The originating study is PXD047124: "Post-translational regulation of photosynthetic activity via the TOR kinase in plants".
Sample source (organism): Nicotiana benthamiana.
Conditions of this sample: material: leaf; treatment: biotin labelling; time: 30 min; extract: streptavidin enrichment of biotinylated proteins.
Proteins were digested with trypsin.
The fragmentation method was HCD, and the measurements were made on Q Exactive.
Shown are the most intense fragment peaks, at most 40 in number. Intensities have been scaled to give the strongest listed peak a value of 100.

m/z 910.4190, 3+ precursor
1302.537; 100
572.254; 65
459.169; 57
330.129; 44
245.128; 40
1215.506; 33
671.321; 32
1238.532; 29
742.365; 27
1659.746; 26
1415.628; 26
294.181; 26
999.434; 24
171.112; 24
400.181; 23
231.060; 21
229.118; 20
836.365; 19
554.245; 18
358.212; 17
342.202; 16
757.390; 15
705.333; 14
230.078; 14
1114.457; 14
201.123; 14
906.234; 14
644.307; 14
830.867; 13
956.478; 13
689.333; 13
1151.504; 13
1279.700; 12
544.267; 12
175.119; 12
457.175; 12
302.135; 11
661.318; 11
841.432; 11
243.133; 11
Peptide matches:
* DDVELVAVNDPFISTDYM(ox)TYMFK, probability 0.60
* DDVELVAVNDPFISTDYMTYM(ox)FK, probability 0.40
The fragments leave the site open.
Measured neutral mass: 2728.235 Da
Assigned peaks under the best match: 294.181 = y2 +FK | 689.333 = y5 +TYM | 836.365 = y6 +M(ox) | 999.434 = y7 +Y | 1114.457 = y8 +D | 1215.506 = y9 +T | 1302.537 = y10 +S | 1415.628 = y11 +I | 1659.746 = y13 +PF | 231.060 = b2 +DD | 330.129 = b3 +V | 459.169 = b4 +E | 572.254 = b5 +L | 671.321 = b6 +V | 742.365 = b7 +A | 841.432 = b8 +V | 1151.504 = y9-CH4SO | 1238.532 = y10-CH4SO | 554.245 = b5-H2O | 302.135 = a3 | 171.112 = int(VA) | 201.123 = int(IS) | 229.118 = int(VE) | 230.078 = int(ND) | 243.133 = int(EL) | 245.128 = int(PF) | 342.202 = int(VEL) | 358.212 = int(PFI) | 400.181 = int(AVND) | 661.318 = int(PFISTD)